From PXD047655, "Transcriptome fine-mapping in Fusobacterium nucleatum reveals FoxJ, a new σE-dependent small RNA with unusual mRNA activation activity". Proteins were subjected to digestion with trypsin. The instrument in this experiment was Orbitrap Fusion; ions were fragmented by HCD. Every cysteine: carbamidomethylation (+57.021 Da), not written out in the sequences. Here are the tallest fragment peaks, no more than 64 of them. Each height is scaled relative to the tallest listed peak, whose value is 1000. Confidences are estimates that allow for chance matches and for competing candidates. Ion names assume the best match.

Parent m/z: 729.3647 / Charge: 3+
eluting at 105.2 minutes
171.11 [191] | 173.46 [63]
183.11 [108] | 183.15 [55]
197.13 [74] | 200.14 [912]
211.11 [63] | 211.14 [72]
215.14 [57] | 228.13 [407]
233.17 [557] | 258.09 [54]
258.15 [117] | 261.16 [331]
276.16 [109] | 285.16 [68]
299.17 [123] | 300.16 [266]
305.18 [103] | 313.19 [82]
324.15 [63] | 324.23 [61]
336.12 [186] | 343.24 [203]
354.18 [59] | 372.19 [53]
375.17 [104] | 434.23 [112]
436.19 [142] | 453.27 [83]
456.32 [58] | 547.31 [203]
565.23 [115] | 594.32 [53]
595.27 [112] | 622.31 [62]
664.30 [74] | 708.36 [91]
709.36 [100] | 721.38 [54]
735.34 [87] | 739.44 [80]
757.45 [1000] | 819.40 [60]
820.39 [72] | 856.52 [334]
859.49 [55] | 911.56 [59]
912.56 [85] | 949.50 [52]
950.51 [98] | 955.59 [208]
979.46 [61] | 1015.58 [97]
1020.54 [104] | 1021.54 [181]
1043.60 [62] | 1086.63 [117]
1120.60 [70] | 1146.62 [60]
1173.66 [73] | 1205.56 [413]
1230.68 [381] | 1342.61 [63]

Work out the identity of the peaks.
y2 +EK at 276.16 | y3 +C at 436.19 | y4 +E at 565.23 | y5 +V at 664.30 | y6 +A at 735.34 | y8 +ML at 979.46 | y10 +PE at 1205.56 | y11 +H at 1342.61 | b2 +FL at 261.16 | y2-H2O at 258.15 | a2 at 233.17 | internal-AVQ at 299.17 | internal-AVE at 300.16

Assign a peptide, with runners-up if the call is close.
FLVAVQWHPEMLAVECEK, 99%
Probably co-isolated: NIGSMVVPILEGTK [z=2] - b2 at 228.13 | b3 at 285.16 | y3 at 305.18 | b4 at 372.19 | y4 at 434.23 | y5 at 547.31 | y7 at 757.45 | y8 at 856.52 | y9 at 955.59 | y10 at 1086.63 | y11 at 1173.66 | y12 at 1230.68